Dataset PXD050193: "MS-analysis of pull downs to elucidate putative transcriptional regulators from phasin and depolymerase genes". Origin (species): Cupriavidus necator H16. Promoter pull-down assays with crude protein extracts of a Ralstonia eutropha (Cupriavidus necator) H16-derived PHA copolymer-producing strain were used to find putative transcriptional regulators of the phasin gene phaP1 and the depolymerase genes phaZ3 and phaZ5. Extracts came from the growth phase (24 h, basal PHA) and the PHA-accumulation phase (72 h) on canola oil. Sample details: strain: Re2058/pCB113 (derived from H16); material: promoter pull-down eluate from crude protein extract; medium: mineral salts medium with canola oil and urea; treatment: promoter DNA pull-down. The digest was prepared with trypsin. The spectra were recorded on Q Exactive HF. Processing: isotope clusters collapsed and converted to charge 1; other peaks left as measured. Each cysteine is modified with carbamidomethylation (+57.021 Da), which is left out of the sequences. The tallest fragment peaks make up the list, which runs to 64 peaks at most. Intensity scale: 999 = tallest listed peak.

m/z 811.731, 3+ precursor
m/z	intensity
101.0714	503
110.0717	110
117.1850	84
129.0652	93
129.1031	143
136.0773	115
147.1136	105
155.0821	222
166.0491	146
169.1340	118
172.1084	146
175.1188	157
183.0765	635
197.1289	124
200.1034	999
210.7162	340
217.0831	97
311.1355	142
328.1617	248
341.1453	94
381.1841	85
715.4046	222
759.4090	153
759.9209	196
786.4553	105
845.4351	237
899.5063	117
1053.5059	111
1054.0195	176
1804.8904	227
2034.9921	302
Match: AQQATEN(+0.98)GDFRWEIAPVTVSGR
Estimated probability: 85%
Not ruled out: none of these, probability 15%
PTMs: deamidation on N7
Explained intensity: 69%
Species: Cupriavidus necator
Order not shown by the fragments: A1-Q2, T5-E6, G8-D9, F10-I14, P16-G21
Marked peaks:
- y1+, 175.12
- y7+, 715.40
- y8+, 786.46
- y13++, 759.41
- y15++, 845.44
- y16+, 1804.89
- y18+, 2034.99
- y19++, 1053.51
- b2+, 200.10
- b3+, 328.16
- b2-NH3+, 183.08
- b3-NH3+, 311.14
- b4-H2O+, 381.18
- a2+, 172.11
- PV-CO internal, 169.13
- PV internal, 197.13
- Imm-Q, 101.07